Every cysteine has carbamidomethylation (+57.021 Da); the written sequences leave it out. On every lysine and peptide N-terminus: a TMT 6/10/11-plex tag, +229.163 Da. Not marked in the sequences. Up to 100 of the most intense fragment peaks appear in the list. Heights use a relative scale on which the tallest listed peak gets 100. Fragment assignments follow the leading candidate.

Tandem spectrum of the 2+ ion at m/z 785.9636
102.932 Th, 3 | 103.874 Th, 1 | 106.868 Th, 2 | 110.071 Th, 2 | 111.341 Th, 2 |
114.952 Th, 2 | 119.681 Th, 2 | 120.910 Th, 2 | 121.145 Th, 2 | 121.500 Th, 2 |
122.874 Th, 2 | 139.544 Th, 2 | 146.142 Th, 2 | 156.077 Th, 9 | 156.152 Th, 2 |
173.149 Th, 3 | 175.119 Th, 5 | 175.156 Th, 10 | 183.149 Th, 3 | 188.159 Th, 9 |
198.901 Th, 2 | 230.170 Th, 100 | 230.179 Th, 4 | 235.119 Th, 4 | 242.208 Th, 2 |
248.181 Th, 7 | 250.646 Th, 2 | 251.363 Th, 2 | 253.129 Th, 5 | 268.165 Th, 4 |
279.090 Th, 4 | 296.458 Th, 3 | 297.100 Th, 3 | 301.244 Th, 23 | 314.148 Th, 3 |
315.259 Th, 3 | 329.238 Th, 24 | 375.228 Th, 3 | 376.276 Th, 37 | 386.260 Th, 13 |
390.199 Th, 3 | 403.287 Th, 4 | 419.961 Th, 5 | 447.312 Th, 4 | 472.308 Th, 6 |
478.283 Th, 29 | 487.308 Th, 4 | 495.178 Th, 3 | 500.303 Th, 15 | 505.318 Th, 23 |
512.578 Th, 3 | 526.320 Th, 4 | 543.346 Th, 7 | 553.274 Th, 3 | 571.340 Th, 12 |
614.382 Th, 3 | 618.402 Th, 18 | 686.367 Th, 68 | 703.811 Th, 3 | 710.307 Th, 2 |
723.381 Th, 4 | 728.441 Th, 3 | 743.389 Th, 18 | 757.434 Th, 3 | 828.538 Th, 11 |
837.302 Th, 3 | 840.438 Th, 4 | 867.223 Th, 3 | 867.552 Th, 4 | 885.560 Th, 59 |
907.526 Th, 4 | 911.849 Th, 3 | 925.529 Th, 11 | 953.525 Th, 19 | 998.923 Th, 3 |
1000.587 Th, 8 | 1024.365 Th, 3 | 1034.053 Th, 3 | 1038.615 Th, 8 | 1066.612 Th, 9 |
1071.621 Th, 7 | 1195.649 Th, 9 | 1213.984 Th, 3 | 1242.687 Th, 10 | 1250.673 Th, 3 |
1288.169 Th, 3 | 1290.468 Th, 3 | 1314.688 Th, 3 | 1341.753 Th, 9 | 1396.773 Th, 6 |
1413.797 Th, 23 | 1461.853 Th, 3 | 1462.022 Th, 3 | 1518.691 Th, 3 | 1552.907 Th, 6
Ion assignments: 376.276 is y1; 505.318 is y2; 618.402 is y3; 828.538 is y5; 885.560 is y6; 1000.587 is y7; 1071.621 is y8; 1242.687 is y10; 329.238 is b1; 386.260 is b2; 500.303 is b3; 571.340 is b4; 686.367 is b5; 743.389 is b6; 840.438 is b7; 953.525 is b8; 1066.612 is b9; 1195.649 is b10; 487.308 is y2-H2O; 867.552 is y6-H2O; 301.244 is a1; 472.308 is a3; 543.346 is a4; 925.529 is a8; 1038.615 is a9; 268.165 is int. GPL; 230.170 is intact tag
ID: VGNADGPLIEK, probability 99%
Modifications: only the fixed ones
Elemental formula: C64[13C]8H121N15[15N]2O21
Mass error: -0.4 ppm
Explained intensity: 66%
Bonds covered: 10 of 10
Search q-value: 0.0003
Source protein: Cubilin (Cubn, Q9JLB4)
Position in protein: 2637-2647
Precursor neutral mass: 1569.913 Da

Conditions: Species: Mus musculus. Conditions of this sample: strain: C57BL/6J; genotype: wild type. The proteins had been digested by trypsin. Acquisition instrument: Orbitrap Fusion Lumos.